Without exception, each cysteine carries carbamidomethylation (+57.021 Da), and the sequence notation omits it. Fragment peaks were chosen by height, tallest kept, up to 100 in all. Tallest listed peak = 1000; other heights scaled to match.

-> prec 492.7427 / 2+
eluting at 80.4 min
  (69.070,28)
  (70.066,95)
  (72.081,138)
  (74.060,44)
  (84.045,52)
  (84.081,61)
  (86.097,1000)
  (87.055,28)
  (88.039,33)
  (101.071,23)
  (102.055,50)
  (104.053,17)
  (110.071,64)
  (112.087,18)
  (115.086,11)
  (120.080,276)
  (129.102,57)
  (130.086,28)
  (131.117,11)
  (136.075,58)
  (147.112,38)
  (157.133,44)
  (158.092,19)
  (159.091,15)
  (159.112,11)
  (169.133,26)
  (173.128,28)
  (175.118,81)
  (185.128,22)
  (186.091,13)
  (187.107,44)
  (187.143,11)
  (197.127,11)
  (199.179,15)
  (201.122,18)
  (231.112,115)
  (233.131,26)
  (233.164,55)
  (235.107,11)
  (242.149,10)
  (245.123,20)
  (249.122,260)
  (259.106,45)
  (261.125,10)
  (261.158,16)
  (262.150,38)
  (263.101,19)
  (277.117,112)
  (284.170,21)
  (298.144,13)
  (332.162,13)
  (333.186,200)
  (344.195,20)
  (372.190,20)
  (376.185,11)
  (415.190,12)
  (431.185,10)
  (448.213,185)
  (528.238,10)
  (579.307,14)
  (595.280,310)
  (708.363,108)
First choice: EFIFDASR
Probability: 0.99
Calculated mass: 983.4712 Da | Explained intensity: 71% | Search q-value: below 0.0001 | Measured neutral mass: 983.471 Da
What each peak is: 175.118 y1 +R, 262.150 y2 +S, 333.186 y3 +A, 448.213 y4 +D, 595.280 y5 +F, 298.144 y5²⁺, 708.363 y6 +I, 277.117 b2 +EF, 158.092 y1-NH3, 245.123 y2-NH3, 431.185 y4-NH3, 259.106 b2-H2O, 372.190 b3-H2O, 102.055 a1, 249.122 a2, 233.164 int FI-CO, 235.107 int FD-CO, 261.158 int FI, 263.101 int FD, 376.185 int IFD, 84.045 Imm-E-H2O, 86.097 Imm-L/I, 88.039 Imm-D, 112.087 Imm-R-NH3, 120.080 Imm-F

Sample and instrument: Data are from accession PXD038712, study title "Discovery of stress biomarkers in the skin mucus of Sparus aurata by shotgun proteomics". Taxon: Sparus aurata. Experimental condition: material: skin mucus; treatment: hypoxia. Peptides were produced with trypsin as the protease. Which instrument? Q Exactive.